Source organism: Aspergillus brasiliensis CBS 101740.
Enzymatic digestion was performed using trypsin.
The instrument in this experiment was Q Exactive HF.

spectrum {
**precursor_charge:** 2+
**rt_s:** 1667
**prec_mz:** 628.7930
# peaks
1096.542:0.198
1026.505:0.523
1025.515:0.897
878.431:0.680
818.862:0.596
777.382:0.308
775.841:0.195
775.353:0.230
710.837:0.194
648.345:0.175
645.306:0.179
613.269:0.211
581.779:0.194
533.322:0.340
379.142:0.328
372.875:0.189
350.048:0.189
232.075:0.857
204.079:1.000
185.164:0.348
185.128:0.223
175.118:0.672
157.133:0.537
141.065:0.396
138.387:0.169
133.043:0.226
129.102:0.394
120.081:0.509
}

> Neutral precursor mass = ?
Computed: 1255.571 Da. Method: (m/z − 1.00728) × 2.

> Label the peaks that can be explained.
120.081,immonium F
133.043,a1
175.118,y1
204.079,a2
232.075,b2
379.142,b3
533.322,y4
648.345,y5
777.382,y6
878.431,y7
1025.515,y8
1096.542,y9

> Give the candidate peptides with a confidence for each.
  C[Carbamidomethyl]AFTEDVMKR (high, 99%)

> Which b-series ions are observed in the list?
b2 and b3.